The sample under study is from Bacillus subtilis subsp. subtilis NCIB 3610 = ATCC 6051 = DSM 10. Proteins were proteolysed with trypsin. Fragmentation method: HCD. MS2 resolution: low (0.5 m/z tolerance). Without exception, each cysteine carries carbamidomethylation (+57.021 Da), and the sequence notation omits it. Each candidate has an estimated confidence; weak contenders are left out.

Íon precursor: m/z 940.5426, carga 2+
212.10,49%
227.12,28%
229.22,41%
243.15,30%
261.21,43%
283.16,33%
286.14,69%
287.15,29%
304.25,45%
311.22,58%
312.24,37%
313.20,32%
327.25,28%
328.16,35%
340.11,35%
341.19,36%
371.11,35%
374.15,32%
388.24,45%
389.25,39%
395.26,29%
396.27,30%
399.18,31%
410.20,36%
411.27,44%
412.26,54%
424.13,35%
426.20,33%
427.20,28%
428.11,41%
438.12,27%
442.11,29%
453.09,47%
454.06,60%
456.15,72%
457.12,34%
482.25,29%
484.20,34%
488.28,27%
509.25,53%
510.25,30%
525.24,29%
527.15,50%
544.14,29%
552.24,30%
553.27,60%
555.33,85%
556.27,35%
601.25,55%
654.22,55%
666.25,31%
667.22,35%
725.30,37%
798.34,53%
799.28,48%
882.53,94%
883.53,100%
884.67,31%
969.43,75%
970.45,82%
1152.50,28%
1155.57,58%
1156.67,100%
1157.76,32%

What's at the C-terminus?
Lysine (K)

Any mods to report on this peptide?
No modification to report.

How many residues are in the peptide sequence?
Peptide length = 20 residues.

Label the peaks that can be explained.
229.22 → b2
243.15 → y3-H2O
261.21 → y3
286.14 → b3
374.15 → y4
399.18 → b4
438.12 → b5-H2O
442.11 → y10++
456.15 → b5
544.14 → y6
555.33 → b6
556.27 → b6 M+1
601.25 → y7
654.22 → b7
725.30 → b8
882.53 → y10
969.43 → y11
1155.57 → y12

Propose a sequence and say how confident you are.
{"DLGLGVVAWSPLAGGLLGGK": "90%"}